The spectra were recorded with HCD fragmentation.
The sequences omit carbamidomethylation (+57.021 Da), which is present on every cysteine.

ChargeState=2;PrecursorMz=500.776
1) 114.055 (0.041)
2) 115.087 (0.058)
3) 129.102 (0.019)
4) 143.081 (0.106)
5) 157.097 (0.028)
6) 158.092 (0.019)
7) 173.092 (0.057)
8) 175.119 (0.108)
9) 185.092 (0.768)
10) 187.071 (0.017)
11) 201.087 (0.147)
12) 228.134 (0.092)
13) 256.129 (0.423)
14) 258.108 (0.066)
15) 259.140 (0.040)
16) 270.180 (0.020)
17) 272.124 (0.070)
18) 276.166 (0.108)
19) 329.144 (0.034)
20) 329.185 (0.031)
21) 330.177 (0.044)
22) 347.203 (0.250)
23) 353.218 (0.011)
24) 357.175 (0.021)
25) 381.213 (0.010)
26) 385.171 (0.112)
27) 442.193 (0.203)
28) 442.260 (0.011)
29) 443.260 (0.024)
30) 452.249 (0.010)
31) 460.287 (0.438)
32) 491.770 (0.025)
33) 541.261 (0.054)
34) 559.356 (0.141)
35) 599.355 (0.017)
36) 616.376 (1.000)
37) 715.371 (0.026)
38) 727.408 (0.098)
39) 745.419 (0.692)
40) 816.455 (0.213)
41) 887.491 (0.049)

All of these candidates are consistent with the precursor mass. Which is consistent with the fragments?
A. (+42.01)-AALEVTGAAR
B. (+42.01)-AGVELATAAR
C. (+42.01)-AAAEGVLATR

C fits best. Series b and y, matched ions: 5 for A, 3 for B and 15 for C.

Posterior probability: 99%
Annotated peaks: [(114.055, "b1"), (115.087, "int. AA-CO"), (143.081, "int. AA"), (157.097, "a2"), (158.092, "y1-NH3"), (173.092, "int. AT"), (175.119, "y1"), (185.092, "b2"), (187.071, "int. EG"), (201.087, "int. AE"), (228.134, "a3"), (256.129, "b3"), (258.108, "int. AEG"), (259.140, "y2-NH3"), (270.180, "int. GVL"), (272.124, "int. AAE"), (276.166, "y2"), (329.144, "int. AAEG"), (330.177, "y3-NH3"), (347.203, "y3"), (357.175, "a4"), (385.171, "b4"), (442.193, "b5"), (443.260, "y4-NH3"), (460.287, "y4"), (491.770, "parent-H2O²⁺"), (541.261, "b6"), (559.356, "y5"), (599.355, "y6-NH3"), (616.376, "y6"), (727.408, "y7-H2O"), (745.419, "y7"), (816.455, "y8"), (887.491, "y9")]